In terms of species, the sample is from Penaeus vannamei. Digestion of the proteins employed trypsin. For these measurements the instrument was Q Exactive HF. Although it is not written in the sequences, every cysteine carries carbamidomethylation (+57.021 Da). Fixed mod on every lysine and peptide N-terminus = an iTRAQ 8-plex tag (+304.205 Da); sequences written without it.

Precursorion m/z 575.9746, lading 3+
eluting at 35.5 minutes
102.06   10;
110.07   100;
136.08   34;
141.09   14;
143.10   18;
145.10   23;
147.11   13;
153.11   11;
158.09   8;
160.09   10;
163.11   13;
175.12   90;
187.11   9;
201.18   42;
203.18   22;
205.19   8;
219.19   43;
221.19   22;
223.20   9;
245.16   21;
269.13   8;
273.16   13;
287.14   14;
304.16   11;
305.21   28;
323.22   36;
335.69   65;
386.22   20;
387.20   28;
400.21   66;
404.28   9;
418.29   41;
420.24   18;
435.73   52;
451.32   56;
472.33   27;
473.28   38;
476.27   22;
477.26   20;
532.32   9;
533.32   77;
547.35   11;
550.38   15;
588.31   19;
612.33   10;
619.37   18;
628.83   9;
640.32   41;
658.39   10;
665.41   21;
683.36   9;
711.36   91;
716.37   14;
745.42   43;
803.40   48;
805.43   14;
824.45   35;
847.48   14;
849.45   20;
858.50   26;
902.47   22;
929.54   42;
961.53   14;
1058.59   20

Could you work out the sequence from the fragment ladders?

Precursor m/z 575.9746 at 3+ works out to 1724.902 Da neutral mass.

From the C-terminus, the y series, with water plus one proton (19.018) as its origin:
y1 175.12: +156.10 = R
y ion 473.28: +298.16 = residues not identified by this step
y ion 588.31: +115.03 = D
y ion 716.37: +128.06 = Q
y ion 803.40: +87.03 = S
y ion 902.47: +99.07 = V
Step from the final y ion to the whole peptide (MH+): 823.44 = residues not identified by this step

Here is the b series, read from the N-terminus and starting from a proton (1.007):
b1 420.24: +419.23 = D with the terminal +304.21
b2 477.26: +57.02 = G
b3 640.32: +163.06 = Y
b4 711.36: +71.04 = A
b5 824.45: +113.09 = L/I

Result: DGYALVSQD{298.16}R, incomplete where a mass is shown. Read L as L or I.

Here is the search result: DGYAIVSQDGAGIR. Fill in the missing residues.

298.16 = GAGI (calculated 298.164)
Total: 1724.900 Da calculated, 1724.902 Da from the precursor.

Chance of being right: 99%
Ions assigned: 136.08 -> Y immonium | 158.09 -> y1-NH3 | 175.12 -> y1 | 420.24 -> b1 | 473.28 -> y5 | 477.26 -> b2 | 588.31 -> y6 | 612.33 -> a3 | 640.32 -> b3 | 711.36 -> b4 | 716.37 -> y7 | 803.40 -> y8 | 824.45 -> b5 | 902.47 -> y9
Further peaks fit a co-eluting peptide: IGSGIDNVDVK (3+, m/z 575.67): 451.32 -> y1 | 550.38 -> y2 | 619.37 -> b4 | 665.41 -> y3 | 847.48 -> b6 | 961.53 -> b7